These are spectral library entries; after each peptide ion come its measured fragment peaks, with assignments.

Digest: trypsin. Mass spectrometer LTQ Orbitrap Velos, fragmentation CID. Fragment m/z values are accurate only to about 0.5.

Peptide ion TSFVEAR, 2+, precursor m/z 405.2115
120.09|1.4 (immonium F)
143.01|3.2
161.06|8.8 (a2)
175.12|1.4 (y1)
189.05|22.1 (b2)
246.11|5.8 (y2)
311.20|18.7 (y5++)
318.13|15.1 (b3-H2O)
335.40|1.5
336.18|6.3 (b3)
344.96|2.4
354.64|2.0 (y6++)
368.96|1.6
373.26|2.1
374.24|27.4
375.21|17.0 (y3)
384.81|2.0
386.18|1.9
387.21|7.7
388.21|1.5
390.93|1.6
392.85|2.0
396.11|100.0 (precursor-H2O++)
398.67|3.3
435.20|6.2 (b4)
474.28|32.1 (y4)
475.44|2.0 (y4 isotope)
507.17|1.7
514.99|2.0
546.35|1.4
550.10|2.5
551.01|1.9
564.16|3.1 (b5)
595.32|3.7
596.30|1.7
621.36|91.6 (y5)
622.36|5.7 (y5 isotope)
623.44|1.9
624.34|1.6
708.37|3.1 (y6)
Confidence: almost certain, 99%